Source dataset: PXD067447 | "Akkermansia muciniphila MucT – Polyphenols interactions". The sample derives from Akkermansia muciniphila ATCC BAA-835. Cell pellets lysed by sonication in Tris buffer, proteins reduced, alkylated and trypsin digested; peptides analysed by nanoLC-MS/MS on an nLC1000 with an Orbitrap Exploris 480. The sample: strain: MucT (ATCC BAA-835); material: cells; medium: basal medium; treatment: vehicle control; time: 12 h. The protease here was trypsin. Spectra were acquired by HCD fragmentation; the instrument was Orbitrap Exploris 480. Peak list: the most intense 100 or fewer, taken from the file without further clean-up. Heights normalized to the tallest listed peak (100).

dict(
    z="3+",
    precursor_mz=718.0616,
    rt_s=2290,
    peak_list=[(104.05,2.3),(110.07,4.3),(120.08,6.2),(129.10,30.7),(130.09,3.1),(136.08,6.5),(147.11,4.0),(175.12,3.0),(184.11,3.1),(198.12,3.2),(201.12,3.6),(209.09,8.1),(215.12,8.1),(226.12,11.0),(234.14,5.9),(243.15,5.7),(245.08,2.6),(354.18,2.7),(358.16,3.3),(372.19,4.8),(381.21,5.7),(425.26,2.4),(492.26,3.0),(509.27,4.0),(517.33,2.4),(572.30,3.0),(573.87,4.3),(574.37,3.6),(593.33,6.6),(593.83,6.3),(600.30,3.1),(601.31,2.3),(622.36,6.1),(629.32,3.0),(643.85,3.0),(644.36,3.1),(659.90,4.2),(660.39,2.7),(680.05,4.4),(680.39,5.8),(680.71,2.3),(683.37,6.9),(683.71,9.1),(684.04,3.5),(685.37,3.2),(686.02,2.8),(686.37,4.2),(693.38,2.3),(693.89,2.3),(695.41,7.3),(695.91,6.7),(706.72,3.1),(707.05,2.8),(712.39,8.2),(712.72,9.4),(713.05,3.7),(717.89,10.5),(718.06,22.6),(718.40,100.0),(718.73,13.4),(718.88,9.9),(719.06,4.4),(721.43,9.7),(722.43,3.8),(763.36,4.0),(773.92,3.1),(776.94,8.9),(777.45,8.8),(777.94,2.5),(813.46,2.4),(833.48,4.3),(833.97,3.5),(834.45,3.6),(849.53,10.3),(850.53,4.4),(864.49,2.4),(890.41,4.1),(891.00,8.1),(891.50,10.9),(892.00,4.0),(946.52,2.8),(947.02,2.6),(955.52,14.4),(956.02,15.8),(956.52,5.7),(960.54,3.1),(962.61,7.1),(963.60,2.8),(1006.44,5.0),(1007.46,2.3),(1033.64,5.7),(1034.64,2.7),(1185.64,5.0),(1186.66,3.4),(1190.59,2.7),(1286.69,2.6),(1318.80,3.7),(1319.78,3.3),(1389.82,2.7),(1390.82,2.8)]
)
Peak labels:
| m/z | ion |
|---|---|
| 120.08 | immonium F |
| 129.10 | y(1)-H2O |
| 130.09 | y(1)-NH3 |
| 136.08 | immonium Y |
| 147.11 | y(1) |
| 226.12 | b(2)-NH3 |
| 234.14 | y(2) |
| 243.15 | b(2) |
| 245.08 | int(ED) |
| 354.18 | b(3)-H2O |
| 358.16 | int(EDL) |
| 372.19 | b(3) |
| 381.21 | y(3) |
| 425.26 | y(7) 2+ |
| 492.26 | y(4)-NH3 |
| 509.27 | y(4) |
| 517.33 | y(9) 2+ |
| 572.30 | a(5) |
| 573.87 | y(10) 2+ |
| 574.37 | y(10) 2+ isotope |
| 600.30 | b(5) |
| 601.31 | b(5) isotope |
| 622.36 | y(5) |
| 659.90 | y(12) 2+ |
| 660.39 | y(12) 2+ isotope |
| 680.05 | y(18) 3+ |
| 680.39 | y(18) 3+ isotope |
| 695.41 | y(13) 2+ |
| 695.91 | y(13) 2+ isotope |
| 712.39 | p-NH3 3+ |
| 712.72 | p-NH3 3+ isotope |
| 713.05 | p-NH3 3+ 2nd isotope |
| 718.06 | p 3+ |
| 721.43 | y(6) |
| 722.43 | y(6) isotope |
| 763.36 | b(6) |
| 776.94 | y(14) 2+ |
| 777.45 | y(14) 2+ isotope |
| 777.94 | y(14) 2+ 2nd isotope |
| 813.46 | b(15)-H2O 2+ |
| 833.48 | y(15) 2+ |
| 849.53 | y(7) |
| 850.53 | y(7) isotope |
| 891.00 | y(16) 2+ |
| 891.50 | y(16) 2+ isotope |
| 892.00 | y(16) 2+ 2nd isotope |
| 946.52 | y(17)-H2O 2+ |
| 947.02 | y(17)-H2O 2+ isotope |
| 955.52 | y(17) 2+ |
| 956.02 | y(17) 2+ isotope |
| 956.52 | y(17) 2+ 2nd isotope |
| 962.61 | y(8) |
| 963.60 | y(8) isotope |
| 1006.44 | b(9) |
| 1033.64 | y(9) |
| 1034.64 | y(9) isotope |
| 1318.80 | y(12) |
| 1389.82 | y(13) |
| 1390.82 | y(13) isotope |
Leading candidate: NKEDLYAGDLALKVIQFSK
Conf.: near certain
Precursor error: +2.5 ppm | Share of listed intensity explained: 56% | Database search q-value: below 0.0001 | From protein: starch synthase (Amuc_1869, B2UN72) | Order not shown by the fragments: G8-D9